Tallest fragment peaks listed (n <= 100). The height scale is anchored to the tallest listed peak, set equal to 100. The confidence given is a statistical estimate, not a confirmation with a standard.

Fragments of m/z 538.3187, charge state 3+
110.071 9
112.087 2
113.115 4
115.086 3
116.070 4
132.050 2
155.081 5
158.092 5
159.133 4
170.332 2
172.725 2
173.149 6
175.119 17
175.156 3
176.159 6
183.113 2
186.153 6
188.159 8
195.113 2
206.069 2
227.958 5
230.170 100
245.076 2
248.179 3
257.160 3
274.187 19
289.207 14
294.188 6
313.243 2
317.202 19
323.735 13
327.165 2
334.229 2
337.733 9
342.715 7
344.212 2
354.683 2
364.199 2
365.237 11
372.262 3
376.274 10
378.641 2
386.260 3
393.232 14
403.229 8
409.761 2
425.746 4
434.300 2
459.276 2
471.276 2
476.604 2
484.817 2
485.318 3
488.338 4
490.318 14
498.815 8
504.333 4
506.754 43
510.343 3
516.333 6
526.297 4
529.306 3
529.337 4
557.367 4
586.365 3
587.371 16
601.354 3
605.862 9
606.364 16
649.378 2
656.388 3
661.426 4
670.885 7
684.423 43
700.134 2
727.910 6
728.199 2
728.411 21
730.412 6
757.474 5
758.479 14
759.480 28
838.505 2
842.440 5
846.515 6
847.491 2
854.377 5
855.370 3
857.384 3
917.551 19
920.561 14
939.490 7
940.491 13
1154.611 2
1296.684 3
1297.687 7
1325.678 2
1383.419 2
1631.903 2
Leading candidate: [+229.1629]-SK[+229.1629]PPQVDEVR
Confidence: high, 99%
PTMs: a TMT 6/10/11-plex tag on the N-terminus and a TMT 6/10/11-plex tag on K2
Mass error: -0.5 ppm
Intensity explained: 30%
Cleavages seen: 7 of 9
Protein: Serine protease ndl (ndl, P98159)
Position in protein: 2505-2514
Protein's organism: Drosophila melanogaster
Neutral mass: 1611.934 Da
Order not fixed by the main ion series: P4-Q5, V6-D7
Ion assignments: 112.087: imm. R-NH3 | 158.092: y1-NH3 | 175.119: y1 | 230.170: intact tag | 257.160: y2-NH3 | 274.187: y2 | 289.207: a1 | 317.202: b1 | 337.733: b2++ | 386.260: b3++ | 403.229: y3 | 498.815: b5++ | 605.862: b7++ | 842.440: y7 | 939.490: y8

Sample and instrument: The sample is from Drosophila melanogaster. Conditions of this sample: material: embryos; time: 18-24 h after egg laying; extract: anti-HA immunoprecipitation; mixed conditions: BRWD3-HA IP and Oregon-R control IP, 3 replicates each. Proteolysis was carried out with trypsin. The spectra come from Orbitrap Fusion, and fragmentation was by HCD.